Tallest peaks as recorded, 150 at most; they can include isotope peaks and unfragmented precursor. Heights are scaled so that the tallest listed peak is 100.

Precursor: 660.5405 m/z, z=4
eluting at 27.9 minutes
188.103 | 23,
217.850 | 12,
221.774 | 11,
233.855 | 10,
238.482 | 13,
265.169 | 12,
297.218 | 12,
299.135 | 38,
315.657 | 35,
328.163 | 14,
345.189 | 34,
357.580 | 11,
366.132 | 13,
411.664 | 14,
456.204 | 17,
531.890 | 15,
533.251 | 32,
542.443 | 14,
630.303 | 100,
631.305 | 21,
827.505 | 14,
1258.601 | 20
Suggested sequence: GRDGFPGPEDFGPEESFDAADEAAR (60%)
Neutral mass: 2638.133 Da
Peak labels: b6 at 630.303, b6^2+ at 315.657, b5 at 533.251, b6 13C at 631.305

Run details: Sampled organism(s): Sus scrofa domesticus. Decellularized porcine heart extracellular matrix (HEM) hydrogel, used as a scaffold for engineered human cardiac tissues, was profiled by bottom-up proteomics. The design tests reproducibility across production batches from one donor (A#1–A#3) and across different donor hearts (A, B, C). Sample conditions: material: decellularized heart extracellular matrix hydrogel. Proteins were digested with trypsin. Recorded with HCD fragmentation (instrument: Q Exactive HF).